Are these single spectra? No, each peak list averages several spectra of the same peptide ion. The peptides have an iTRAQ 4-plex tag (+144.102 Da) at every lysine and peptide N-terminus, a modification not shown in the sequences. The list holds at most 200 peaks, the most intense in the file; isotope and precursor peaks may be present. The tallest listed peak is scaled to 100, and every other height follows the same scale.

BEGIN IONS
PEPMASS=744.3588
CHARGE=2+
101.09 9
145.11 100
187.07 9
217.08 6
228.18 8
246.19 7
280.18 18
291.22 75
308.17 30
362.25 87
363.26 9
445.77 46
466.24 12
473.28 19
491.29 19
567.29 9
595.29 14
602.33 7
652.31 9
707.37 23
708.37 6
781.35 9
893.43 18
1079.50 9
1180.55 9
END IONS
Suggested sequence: YTGEGESEEAK, probability 99%
Modifications: only the fixed ones
Formula: C57[13C]6H98N14[15N]2O25
Calculated mass: 1486.7031 Da
Explained intensity: 88%
Order not fixed by the main ion series: S7-E8
Fragment assignments: 145.11 is whole tag; 187.07 is internal-GE; 217.08 is internal-ES; 280.18 is a1; 291.22 is y1; 308.17 is b1; 362.25 is y2; 363.26 is y2 iso1; 466.24 is b3; 473.28 is y3-18; 491.29 is y3; 567.29 is a4; 595.29 is b4; 602.33 is y4-18; 652.31 is b5; 707.37 is y5; 708.37 is y5 iso1; 781.35 is b6; 893.43 is y7; 1079.50 is y9; 1180.55 is y10

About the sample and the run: The sample was prepared from Arabidopsis thaliana. The method of fragmentation was HCD.